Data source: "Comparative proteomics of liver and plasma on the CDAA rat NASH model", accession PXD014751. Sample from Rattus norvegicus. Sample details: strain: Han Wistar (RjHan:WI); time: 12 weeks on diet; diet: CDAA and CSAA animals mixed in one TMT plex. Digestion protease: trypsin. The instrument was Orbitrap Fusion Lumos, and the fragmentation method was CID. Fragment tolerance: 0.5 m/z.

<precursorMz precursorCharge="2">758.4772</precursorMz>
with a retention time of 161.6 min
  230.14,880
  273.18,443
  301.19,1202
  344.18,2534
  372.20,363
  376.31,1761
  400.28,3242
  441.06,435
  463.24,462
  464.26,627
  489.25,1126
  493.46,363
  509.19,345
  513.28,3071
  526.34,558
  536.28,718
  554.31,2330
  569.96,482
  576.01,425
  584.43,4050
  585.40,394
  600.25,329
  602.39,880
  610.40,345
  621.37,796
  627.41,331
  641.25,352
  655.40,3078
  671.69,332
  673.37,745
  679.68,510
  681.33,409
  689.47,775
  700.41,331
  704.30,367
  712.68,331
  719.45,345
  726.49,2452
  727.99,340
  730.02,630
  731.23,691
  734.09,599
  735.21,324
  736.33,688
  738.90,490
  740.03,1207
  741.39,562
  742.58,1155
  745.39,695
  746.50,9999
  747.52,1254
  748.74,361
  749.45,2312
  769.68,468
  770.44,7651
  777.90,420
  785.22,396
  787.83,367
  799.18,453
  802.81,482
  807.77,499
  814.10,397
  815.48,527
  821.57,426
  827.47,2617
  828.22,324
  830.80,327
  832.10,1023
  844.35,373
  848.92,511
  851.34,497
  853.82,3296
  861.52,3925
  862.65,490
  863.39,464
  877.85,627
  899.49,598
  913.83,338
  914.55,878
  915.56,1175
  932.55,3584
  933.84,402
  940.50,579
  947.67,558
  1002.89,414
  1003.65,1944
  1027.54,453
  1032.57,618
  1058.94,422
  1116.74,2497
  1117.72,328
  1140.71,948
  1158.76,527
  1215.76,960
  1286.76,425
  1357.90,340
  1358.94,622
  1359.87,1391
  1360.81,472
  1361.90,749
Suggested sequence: (+229.16)-AGLLEGGSLLK(+229.16) (98%)
Modified residues: a TMT 6/10/11-plex tag on the N-terminus and a TMT 6/10/11-plex tag on K11 | Theoretical neutral mass: 1514.9438 Da | Error: -2.6 ppm | Residues the ladder does not order: E5-G6
Ion assignments:
- 746.50: y5
- 770.44: b6
- 584.43: b4
- 932.55: y7
- 827.47: b7
- 749.45: precursor-18^2+
- 376.31: y1
- 747.52: y5 iso1
- 301.19: b1
- 915.56: y7-17
- 489.25: y2
- 1215.76: y10
- 1140.71: b10
- 602.39: y3
- 914.55: b8
- 689.47: y4
- 1158.76: y9
- 1027.54: b9
- 273.18: a1